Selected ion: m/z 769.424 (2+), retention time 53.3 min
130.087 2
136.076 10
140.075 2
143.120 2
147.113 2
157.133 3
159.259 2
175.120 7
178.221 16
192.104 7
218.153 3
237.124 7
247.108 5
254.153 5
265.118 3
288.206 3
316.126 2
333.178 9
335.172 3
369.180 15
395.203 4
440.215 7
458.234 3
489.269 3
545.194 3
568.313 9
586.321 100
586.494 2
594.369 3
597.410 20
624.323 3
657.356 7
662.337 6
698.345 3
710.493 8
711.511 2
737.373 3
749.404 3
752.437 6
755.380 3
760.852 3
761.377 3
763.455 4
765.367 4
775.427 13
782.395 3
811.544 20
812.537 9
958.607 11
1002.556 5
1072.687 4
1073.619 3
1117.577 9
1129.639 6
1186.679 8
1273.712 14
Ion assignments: 136.076 imm. Y, 175.120 y1, 237.124 a2, 247.108 b2-H2O, 265.118 b2, 288.206 y2, 316.126 internal SGGN, 597.410 y5, 710.493 y6, 811.544 y7, 958.607 y8, 1186.679 y11, 1273.712 y12
Potential peptides:
#1 YTSGGNFTLPLVIR (high, 99%)
Molecular formula: C71H112N18O20 | Monoisotopic mass: 1536.8300 Da | Bond coverage: 8 of 13 | Stretches of unproven order: Y1-T2, G4-N6, P10-V12

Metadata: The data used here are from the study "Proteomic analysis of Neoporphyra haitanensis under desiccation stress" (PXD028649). The analysed material came from Pyropia haitanensis. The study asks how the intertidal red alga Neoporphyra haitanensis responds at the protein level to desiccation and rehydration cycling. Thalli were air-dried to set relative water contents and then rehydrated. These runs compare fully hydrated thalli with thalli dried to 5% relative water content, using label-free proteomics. Recorded for this sample: material: thalli; treatment: desiccation to 5% relative water content. Enzymatic digestion was performed using trypsin. Instrument and fragmentation method: Orbitrap Fusion Lumos, HCD.